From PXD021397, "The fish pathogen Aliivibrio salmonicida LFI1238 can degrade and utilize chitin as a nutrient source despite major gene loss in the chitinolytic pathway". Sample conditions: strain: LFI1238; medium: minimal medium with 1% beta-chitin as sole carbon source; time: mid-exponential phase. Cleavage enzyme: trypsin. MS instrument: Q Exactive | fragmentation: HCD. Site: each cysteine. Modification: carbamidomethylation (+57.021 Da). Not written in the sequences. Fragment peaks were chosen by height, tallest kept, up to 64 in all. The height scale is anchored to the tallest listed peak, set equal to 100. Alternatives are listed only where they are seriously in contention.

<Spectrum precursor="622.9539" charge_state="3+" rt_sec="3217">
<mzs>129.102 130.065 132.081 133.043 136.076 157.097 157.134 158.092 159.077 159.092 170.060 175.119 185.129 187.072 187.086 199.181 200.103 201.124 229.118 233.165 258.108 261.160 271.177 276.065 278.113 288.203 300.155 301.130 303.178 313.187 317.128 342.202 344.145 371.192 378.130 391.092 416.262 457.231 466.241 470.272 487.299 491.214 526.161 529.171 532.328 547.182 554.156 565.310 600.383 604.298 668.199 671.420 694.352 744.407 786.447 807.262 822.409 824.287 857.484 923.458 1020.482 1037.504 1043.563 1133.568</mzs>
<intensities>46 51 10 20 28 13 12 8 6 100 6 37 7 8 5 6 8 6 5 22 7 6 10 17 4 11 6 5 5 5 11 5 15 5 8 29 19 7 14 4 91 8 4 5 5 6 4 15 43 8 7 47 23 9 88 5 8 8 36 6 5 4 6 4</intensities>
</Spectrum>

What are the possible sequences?
#1 GVCDDYNWADAIAQLR, probability 0.99

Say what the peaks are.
[(129.102, "a2"), (133.043, "Imm-C(cam)"), (136.076, "Imm-Y"), (157.097, "b2"), (157.134, "int AI-28"), (158.092, "y1-17"), (159.077, "int AD-28"), (159.092, "Imm-W"), (175.119, "y1"), (185.129, "int AI"), (187.072, "int AD"), (200.103, "int AQ"), (258.108, "int ADA"), (271.177, "y2-17"), (276.065, "int CD"), (278.113, "int YN"), (288.203, "y2"), (300.155, "int DAI"), (301.130, "int NW"), (313.187, "int IAQ"), (317.128, "b3"), (371.192, "int ADAI"), (391.092, "int CDD"), (416.262, "y3"), (470.272, "y4-17"), (487.299, "y4"), (529.171, "b5-18"), (547.182, "b5"), (554.156, "int CDDY"), (600.383, "y5"), (671.420, "y6"), (786.447, "y7"), (807.262, "b7-17"), (824.287, "b7"), (857.484, "y8"), (1043.563, "y9")]
Probably mixed in: LFDDLILNTQEVYQR [z=3] - b2 261.160, y2 303.178, y3 466.241, b4 491.214, y4 565.310, b5 604.298, y5 694.352, y6 822.409, y7 923.458, y8 1037.504